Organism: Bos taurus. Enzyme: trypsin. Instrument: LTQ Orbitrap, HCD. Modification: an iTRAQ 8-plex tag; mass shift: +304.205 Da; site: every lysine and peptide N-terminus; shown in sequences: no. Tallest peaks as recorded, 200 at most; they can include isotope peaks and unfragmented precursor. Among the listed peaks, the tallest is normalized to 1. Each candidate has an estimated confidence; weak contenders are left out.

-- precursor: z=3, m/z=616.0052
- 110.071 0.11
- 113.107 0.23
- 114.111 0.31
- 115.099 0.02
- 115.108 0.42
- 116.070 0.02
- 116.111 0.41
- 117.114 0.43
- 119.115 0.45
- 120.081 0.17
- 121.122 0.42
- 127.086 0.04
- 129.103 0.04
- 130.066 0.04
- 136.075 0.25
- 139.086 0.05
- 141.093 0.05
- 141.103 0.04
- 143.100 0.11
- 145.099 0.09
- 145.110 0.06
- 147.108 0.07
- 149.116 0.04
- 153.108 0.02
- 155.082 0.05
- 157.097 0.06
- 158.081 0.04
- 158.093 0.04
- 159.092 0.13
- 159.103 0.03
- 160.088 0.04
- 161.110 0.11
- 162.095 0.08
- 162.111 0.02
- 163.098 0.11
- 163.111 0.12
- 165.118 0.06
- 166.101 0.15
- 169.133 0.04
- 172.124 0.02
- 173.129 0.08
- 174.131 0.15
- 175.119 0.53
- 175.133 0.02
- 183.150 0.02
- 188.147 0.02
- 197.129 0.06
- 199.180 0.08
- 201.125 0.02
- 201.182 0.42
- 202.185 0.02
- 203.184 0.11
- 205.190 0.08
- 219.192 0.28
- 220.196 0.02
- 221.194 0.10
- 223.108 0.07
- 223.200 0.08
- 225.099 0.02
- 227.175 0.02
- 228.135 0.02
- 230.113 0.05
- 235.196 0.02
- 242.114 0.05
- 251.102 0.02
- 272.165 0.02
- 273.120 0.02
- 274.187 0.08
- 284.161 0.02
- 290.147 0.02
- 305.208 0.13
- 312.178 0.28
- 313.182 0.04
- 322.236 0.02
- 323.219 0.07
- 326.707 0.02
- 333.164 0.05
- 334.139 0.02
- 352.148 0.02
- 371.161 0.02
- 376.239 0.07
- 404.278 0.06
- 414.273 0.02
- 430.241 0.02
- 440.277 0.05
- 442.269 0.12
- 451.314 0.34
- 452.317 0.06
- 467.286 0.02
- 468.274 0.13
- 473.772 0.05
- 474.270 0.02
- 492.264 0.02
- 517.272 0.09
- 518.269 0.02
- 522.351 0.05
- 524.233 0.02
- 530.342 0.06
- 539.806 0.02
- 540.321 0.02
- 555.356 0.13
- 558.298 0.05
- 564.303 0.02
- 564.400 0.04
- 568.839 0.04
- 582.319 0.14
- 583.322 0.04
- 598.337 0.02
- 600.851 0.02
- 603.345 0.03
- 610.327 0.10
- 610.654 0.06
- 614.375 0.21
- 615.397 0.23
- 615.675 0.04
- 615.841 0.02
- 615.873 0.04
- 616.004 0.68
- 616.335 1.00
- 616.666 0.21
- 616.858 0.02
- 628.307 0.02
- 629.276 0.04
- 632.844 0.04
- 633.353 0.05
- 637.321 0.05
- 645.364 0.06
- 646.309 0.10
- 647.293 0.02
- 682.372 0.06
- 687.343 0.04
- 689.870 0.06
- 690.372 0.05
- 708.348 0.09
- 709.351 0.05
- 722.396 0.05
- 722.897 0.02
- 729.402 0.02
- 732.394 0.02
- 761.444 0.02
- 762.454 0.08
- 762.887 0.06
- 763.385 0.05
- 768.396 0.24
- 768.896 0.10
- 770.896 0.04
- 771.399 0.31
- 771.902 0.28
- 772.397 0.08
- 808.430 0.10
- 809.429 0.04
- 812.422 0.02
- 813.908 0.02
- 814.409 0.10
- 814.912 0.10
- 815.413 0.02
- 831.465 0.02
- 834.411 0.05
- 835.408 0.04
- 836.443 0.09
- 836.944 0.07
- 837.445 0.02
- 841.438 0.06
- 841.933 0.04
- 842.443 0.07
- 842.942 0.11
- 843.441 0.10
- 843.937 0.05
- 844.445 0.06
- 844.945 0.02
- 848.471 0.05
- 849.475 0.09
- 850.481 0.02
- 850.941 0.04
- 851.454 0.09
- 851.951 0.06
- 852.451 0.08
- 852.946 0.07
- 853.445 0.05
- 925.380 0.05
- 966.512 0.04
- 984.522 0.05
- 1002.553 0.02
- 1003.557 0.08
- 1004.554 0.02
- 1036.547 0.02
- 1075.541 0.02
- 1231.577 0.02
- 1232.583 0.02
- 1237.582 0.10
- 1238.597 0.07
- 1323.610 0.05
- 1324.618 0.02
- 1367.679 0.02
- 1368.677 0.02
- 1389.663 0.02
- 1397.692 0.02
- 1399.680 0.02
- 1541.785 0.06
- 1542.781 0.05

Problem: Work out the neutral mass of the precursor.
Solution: Taking the proton mass 1.00728 off the m/z and then multiplying by 3 gives 1844.994 Da.

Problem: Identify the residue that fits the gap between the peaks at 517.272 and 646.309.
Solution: With a residue mass of 129.043, glutamate (E) matches the gap of 129.037.

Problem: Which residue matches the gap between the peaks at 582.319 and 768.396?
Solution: The observed gap, 186.077, agrees with the residue mass of tryptophan (W), 186.079.

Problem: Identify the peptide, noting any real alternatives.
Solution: YNWKENLDR
How sure: 0.99

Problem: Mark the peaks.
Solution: 113.11 (tag reporter); 114.11 (tag reporter); 115.11 (tag reporter); 116.11 (tag reporter); 117.11 (tag reporter); 119.12 (tag reporter); 121.12 (tag reporter); 136.08 (imm Y); 158.09 (y1-NH3); 159.09 (imm W); 175.12 (y1); 273.12 (y2-NH3); 290.15 (y2); 440.28 (a1); 468.27 (b1); 517.27 (y4); 539.81 (y6^2); 564.30 (b2-H2O); 582.32 (b2); 583.32 (b2 M+1); 600.85 (b4^2); 610.33 (parent-NH3^3); 616.00 (parent^3); 616.34 (parent^3 M+1); 616.67 (parent^3 M+2); 628.31 (y5-H2O); 629.28 (y5-NH3); 632.84 (y7^2); 646.31 (y5); 689.87 (y8^2); 690.37 (y8^2 M+1); 722.40 (b6^2); 722.90 (b6^2 M+1); 768.40 (b3); 836.44 (b8^2); 836.94 (b8^2 M+1); 837.45 (b8^2 M+2)

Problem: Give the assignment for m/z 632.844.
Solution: For m/z 632.844, the assignment is y7^2: the last 7 residues (WKENLDR), charge 2+.

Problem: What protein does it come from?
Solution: Prothrombin (F2, P00735), residues 456 to 464.